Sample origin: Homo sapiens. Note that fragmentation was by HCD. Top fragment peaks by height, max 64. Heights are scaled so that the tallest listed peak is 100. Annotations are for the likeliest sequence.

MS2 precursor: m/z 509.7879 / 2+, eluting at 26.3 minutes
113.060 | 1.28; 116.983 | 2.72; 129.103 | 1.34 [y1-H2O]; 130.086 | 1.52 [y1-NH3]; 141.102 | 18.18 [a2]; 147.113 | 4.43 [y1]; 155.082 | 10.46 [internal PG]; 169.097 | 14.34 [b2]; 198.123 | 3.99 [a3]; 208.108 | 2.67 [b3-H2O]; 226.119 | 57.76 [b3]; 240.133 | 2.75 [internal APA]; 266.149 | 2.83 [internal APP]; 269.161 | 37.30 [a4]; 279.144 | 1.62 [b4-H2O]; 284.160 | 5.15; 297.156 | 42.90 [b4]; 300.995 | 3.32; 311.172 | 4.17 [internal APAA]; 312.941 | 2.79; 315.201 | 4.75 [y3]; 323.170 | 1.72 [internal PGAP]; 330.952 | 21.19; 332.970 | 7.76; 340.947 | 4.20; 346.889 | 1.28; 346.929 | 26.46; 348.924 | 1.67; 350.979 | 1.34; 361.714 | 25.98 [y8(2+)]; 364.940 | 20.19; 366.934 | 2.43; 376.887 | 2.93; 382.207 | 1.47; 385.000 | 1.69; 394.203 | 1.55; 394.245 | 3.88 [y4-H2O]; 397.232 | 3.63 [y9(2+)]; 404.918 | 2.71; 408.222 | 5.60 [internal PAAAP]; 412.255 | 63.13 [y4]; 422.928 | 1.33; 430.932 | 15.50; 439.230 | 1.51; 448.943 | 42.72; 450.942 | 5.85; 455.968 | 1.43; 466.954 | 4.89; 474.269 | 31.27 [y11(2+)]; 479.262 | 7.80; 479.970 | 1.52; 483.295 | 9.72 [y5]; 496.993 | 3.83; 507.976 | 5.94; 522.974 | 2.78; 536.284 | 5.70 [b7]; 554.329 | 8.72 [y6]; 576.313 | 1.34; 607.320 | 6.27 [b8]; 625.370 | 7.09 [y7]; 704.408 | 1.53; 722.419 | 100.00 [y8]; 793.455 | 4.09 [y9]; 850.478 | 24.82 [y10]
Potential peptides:
1. APGAPAAAPPAK [high, 99%]
Mods: none; Monoisotopic mass: 1017.5607 Da; Precursor mass error: +0.5 ppm; Backbone bonds with an ion: 10 of 11; Source protein: Serine/threonine-protein kinase PLK1 (PLK1, P53350); Residues: 27-38; Protein's organism: Homo sapiens; Order not fixed by the main ion series: P10-A11